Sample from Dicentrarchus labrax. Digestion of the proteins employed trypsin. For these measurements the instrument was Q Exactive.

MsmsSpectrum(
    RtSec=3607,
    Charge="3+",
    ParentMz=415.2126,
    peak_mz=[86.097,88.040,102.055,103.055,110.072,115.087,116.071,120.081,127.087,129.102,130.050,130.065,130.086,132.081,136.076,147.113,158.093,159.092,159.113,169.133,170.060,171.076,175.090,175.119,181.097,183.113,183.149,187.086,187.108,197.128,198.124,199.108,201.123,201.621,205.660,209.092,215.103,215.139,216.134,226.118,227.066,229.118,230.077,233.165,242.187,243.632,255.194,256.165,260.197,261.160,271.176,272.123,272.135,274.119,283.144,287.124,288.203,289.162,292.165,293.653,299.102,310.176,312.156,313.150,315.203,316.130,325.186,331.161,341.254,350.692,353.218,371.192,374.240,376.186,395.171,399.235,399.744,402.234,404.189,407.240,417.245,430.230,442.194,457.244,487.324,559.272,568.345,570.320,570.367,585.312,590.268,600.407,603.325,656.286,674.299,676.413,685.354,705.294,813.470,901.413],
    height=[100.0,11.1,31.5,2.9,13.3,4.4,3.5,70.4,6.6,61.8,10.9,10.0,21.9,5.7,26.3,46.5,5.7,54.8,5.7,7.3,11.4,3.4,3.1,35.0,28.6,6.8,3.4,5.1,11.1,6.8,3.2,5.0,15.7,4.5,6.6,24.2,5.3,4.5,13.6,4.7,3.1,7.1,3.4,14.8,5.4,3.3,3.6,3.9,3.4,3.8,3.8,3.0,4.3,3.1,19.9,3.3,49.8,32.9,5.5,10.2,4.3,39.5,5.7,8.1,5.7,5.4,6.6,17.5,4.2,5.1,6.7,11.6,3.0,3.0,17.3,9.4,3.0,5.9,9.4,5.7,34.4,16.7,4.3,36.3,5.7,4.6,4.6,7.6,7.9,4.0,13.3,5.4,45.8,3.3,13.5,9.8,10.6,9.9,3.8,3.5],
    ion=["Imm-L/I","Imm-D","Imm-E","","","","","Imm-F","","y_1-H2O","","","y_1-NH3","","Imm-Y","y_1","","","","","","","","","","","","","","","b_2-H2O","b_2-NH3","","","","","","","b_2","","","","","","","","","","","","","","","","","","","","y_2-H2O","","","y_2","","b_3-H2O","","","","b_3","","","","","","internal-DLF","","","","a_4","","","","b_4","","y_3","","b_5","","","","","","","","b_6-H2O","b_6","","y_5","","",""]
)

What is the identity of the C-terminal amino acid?
Lysine, i.e. K.

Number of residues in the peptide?
10 residues.

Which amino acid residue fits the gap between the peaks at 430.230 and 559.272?
With a residue mass of 129.043, glutamate (E) matches the gap of 129.042.

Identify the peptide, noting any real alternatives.
SKDVEDLFYK
P(correct): 99%
Other possibilities: n/a

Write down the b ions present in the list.
b2, b3, b4, b5 and b6.